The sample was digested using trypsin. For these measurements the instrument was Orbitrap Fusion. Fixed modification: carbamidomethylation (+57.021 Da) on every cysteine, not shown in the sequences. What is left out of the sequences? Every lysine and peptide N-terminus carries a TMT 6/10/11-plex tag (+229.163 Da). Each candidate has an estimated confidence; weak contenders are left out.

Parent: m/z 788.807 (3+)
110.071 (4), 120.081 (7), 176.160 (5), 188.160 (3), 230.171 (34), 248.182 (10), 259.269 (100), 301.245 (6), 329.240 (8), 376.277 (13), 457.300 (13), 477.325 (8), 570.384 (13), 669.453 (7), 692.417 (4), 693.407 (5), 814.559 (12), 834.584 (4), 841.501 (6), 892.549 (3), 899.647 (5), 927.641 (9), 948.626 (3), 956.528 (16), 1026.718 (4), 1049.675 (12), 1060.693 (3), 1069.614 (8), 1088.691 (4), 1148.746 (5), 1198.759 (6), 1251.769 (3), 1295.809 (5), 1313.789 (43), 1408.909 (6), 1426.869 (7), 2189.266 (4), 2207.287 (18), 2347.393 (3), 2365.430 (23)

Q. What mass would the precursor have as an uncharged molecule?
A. 2363.399 Da = 3 × (m/z − 1.00728).

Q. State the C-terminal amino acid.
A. K = lysine.

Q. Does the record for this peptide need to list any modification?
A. No.

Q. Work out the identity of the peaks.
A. y1 +K (376.277), y3 +TK (834.584), y4 +N (948.626), y5 +T (1049.675), y6 +V (1148.746), y7 +F (1295.809), y8 +L (1408.909), b1 +V (329.240), b2 +Q (457.300), b3 +L (570.384), b4 +V (669.453), b6 +GD (841.501), b7 +D (956.528), b8 +L (1069.614), a1 (301.245), imm F (120.081), intact tag (230.171)

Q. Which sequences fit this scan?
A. VQLVGDDLFVTNTKK, 0.99

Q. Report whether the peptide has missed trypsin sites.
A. 1 left uncut: after K14.

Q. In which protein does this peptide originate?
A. Enolase (eno, P37869), residues 309 to 323.

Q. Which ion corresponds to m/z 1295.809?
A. That peak, m/z 1295.809, is y7: the last 7 residues (FVTNTKK), charge 1+.